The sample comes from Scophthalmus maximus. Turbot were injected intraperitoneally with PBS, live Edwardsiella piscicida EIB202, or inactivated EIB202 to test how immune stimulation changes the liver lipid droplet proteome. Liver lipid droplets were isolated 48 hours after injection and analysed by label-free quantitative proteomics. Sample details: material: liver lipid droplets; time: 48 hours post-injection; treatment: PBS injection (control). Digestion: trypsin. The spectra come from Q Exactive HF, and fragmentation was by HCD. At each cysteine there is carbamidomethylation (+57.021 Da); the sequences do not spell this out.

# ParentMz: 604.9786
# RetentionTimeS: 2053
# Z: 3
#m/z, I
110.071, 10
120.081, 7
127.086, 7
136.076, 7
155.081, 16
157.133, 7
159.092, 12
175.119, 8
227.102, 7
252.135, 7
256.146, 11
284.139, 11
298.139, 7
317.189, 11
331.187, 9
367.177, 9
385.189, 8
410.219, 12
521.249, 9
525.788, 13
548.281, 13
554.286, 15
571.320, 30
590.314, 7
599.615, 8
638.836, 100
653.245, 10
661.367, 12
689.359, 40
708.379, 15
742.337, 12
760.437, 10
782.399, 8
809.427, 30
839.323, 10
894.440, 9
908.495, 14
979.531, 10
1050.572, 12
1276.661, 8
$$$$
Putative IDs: {"LATYEDILGGPHAAEQK": "60%"}
Measured neutral mass: 1811.914 Da
Annotation: 110.071 (imm. H) | 136.076 (imm. Y) | 157.133 (a2) | 894.440 (y9)